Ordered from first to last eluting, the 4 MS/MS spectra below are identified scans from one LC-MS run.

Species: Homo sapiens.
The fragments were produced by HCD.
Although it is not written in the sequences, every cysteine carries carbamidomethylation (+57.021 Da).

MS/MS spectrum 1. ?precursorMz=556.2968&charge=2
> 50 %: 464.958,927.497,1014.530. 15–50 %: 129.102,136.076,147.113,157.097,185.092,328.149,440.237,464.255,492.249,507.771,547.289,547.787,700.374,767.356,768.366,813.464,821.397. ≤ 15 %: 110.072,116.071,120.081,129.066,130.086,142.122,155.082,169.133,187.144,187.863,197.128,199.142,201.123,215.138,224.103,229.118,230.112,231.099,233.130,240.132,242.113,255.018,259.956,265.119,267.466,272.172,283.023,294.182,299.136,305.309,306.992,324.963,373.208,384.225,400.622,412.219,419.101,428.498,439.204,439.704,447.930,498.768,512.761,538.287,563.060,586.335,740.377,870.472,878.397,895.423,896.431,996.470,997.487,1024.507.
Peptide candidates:
1. PSGGLNGRPEK (99%)
Peak annotations: 129.102 -> y1-H2O, 130.086 -> y1-NH3, 147.113 -> y1, 157.097 -> a2, 185.092 -> b2, 224.103 -> b3-H2O, 242.113 -> b3, 299.136 -> b4, 373.208 -> y3, 384.225 -> a5, 412.219 -> b5, 464.255 -> y9++, 498.768 -> y10-H2O++, 507.771 -> y10++, 547.289 -> precursor-H2O++, 547.787 -> precursor-NH3++, 586.335 -> y5, 700.374 -> y6, 813.464 -> y7, 870.472 -> y8, 927.497 -> y9, 1014.530 -> y10

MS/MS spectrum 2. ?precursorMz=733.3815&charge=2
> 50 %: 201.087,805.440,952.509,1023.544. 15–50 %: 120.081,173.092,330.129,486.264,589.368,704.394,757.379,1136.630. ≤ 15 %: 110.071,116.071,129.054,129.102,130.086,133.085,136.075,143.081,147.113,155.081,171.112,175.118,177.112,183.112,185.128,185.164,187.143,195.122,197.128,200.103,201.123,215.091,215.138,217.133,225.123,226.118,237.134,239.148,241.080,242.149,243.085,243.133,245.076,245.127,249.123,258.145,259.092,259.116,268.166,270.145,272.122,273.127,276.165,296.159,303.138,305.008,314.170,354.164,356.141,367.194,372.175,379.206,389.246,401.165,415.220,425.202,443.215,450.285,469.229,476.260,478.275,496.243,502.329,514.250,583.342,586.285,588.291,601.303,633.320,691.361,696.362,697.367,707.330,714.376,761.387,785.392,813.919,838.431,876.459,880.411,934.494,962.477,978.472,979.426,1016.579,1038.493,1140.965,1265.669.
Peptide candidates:
1. AEELAFTDSLITR (99%)
Peak annotations: 120.081 -> imm(F), 173.092 -> a2, 175.118 -> y1, 183.112 -> internal-SL-H2O, 185.128 -> internal-LA, 187.143 -> internal-IT-CO, 197.128 -> internal-IT-H2O, 201.087 -> b2, 201.123 -> internal-SL, 215.138 -> internal-IT, 225.123 -> internal-EL-H2O, 241.080 -> internal-EE-H2O, 243.133 -> internal-EL, 249.123 -> internal-FT, 259.092 -> internal-EE, 276.165 -> y2, 296.159 -> internal-ELA-H2O, 314.170 -> internal-ELA, 330.129 -> b3, 354.164 -> internal-EEL-H2O, 372.175 -> internal-EEL, 389.246 -> y3, 415.220 -> a4, 425.202 -> b4-H2O, 443.215 -> b4, 496.243 -> b5-H2O, 502.329 -> y4, 514.250 -> b5, 589.368 -> y5, 704.394 -> y6, 805.440 -> y7, 934.494 -> y8-H2O, 952.509 -> y8, 1023.544 -> y9, 1136.630 -> y10, 1265.669 -> y11

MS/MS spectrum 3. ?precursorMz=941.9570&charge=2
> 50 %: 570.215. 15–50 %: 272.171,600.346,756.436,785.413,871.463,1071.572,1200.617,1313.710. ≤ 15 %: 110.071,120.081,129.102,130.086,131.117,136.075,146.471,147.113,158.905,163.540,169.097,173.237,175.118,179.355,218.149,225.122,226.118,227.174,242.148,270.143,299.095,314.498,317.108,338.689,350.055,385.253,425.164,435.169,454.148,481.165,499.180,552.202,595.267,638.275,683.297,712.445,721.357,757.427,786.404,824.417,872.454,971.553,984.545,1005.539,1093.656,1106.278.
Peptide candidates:
1. [-17.0265]-QASDNAIESLDGVTNLPR (99%)
Peak annotations: 175.118 -> y1, 272.171 -> y2, 299.095 -> internal-SDN-H2O, 317.108 -> internal-SDN, 385.253 -> y3, 481.165 -> b5-H2O, 499.180 -> b5, 552.202 -> b6-H2O, 570.215 -> b6, 600.346 -> y5, 683.297 -> b7, 756.436 -> y7, 871.463 -> y8, 984.545 -> y9, 1071.572 -> y10, 1200.617 -> y11, 1313.710 -> y12

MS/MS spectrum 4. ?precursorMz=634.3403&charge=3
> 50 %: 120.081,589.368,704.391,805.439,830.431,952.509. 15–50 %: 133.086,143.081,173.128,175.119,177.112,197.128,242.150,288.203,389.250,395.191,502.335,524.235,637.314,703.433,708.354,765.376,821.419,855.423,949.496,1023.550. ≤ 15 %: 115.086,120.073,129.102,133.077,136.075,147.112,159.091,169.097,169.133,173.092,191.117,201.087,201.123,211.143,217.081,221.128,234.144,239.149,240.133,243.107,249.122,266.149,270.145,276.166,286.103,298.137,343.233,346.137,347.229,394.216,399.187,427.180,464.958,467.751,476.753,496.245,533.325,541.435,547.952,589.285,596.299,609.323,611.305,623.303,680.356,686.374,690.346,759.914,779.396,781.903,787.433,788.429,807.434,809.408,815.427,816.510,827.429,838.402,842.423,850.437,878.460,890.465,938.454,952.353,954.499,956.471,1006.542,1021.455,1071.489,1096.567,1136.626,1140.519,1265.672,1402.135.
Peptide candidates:
1. AAVPPAEELAFTDSLITR (99%)
Peak annotations: 115.086 -> a2, 120.081 -> imm(F), 143.081 -> b2, 169.097 -> internal-PA, 169.133 -> internal-VP-CO, 173.092 -> internal-AE-CO, 173.128 -> internal-SL-CO, 175.119 -> y1, 197.128 -> internal-VP, 201.087 -> internal-AE, 201.123 -> internal-SL, 217.081 -> internal-TD, 221.128 -> internal-FT-CO, 242.150 -> b3, 249.122 -> internal-FT, 266.149 -> internal-PPA, 276.166 -> y2, 298.137 -> internal-PAE, 389.250 -> y3, 394.216 -> y7-H2O++, 395.191 -> internal-PPAE, 427.180 -> internal-PAEE, 467.751 -> y8-H2O++, 476.753 -> y8++, 502.335 -> y4, 524.235 -> internal-PPAEE, 589.368 -> y5, 611.305 -> internal-PAEELA, 637.314 -> internal-PPAEEL, 704.391 -> y6, 765.376 -> b8, 781.903 -> y14++, 787.433 -> y7-H2O, 805.439 -> y7, 821.419 -> y15-H2O++, 830.431 -> y15++, 878.460 -> b9, 949.496 -> b10, 952.509 -> y8, 1023.550 -> y9, 1096.567 -> b11, 1136.626 -> y10, 1265.672 -> y11